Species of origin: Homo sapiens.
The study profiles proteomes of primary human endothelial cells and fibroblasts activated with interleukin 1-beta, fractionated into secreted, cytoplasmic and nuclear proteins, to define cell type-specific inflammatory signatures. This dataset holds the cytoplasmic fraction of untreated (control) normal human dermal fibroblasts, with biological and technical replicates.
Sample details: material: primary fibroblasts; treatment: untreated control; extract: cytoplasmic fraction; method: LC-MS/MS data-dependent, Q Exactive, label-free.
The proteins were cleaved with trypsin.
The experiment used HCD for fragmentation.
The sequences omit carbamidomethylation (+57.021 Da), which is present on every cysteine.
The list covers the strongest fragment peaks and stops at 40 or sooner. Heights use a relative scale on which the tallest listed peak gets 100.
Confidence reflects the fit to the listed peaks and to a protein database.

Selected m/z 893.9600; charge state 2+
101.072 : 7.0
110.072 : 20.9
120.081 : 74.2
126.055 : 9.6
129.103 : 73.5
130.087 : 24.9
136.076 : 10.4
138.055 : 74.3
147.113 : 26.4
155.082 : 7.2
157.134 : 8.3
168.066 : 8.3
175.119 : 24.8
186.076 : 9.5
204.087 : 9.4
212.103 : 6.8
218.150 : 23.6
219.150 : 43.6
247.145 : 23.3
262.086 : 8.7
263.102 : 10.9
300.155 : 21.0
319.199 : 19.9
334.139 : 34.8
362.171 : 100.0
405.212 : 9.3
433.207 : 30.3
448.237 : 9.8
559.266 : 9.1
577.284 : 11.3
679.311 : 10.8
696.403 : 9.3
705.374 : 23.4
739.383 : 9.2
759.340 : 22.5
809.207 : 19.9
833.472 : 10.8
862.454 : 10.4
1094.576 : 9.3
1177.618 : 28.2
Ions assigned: 147.113 y1, 218.150 y2, 319.199 y3, 448.237 y4, 577.284 y5, 705.374 y6, 833.472 y7, 1094.576 y9, 247.145 b2, 362.171 b3, 433.207 b4, 129.103 y1-18, 130.087 y1-17, 559.266 y5-18, 1177.618 y10-64, 219.150 a2, 405.212 a4, 262.086 internal M(ox)N, 263.102 internal FD, 300.155 internal DAI, 334.139 internal FDA, 120.081 Imm-F
Peptide call: VFDAIM(ox)NFKKEETAK - 99%
PTMs: oxidation on M6 | Formula: C80H127N19O25S | Calculated monoisotopic mass: 1785.8971 Da | Backbone bonds with an ion: 11 of 14 | Protein: Elongation factor 2 (EEF2, P13639) | Protein positions: 300-314 | Taxon: Homo sapiens | Measured neutral mass: 1785.905 Da